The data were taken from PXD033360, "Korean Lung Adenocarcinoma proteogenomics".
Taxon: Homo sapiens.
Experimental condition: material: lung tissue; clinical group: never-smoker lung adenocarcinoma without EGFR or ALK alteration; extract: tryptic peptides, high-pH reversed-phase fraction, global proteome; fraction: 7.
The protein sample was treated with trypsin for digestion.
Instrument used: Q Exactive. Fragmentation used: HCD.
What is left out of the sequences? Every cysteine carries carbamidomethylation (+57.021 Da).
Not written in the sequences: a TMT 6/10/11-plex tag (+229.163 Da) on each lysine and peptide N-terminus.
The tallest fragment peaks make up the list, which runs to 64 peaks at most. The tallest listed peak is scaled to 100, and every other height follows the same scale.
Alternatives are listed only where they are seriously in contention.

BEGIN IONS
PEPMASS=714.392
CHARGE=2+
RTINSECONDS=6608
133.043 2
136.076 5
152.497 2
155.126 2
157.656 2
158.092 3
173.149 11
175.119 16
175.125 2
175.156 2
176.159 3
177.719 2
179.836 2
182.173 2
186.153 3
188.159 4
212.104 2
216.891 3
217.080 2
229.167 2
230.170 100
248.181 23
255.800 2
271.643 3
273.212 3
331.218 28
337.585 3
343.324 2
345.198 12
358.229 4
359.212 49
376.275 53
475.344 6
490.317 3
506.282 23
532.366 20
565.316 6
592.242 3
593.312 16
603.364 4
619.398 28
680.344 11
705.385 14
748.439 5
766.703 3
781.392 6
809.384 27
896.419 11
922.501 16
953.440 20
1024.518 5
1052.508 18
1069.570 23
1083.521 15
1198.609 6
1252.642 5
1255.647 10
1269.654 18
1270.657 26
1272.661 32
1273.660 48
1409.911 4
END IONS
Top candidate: EFSSESGVK, probability 99%
PTMs: only the fixed ones
Theoretical neutral mass: 1426.7710 Da
Share of listed intensity explained: 62%
Species: Homo sapiens
Precursor neutral mass: 1426.769 Da
Identified fragments:
230.17	whole tag
376.28	y1
359.21	b1
331.22	a1
619.40	y4
809.38	b5
506.28	b2
1069.57	y8
953.44	b7
532.37	y3
1052.51	b8
922.50	y7
593.31	b3
705.39	prec-18^2
896.42	b6
680.34	b4
565.32	a3
781.39	a5
475.34	y2
1024.52	a8
748.44	y5
217.08	internal SE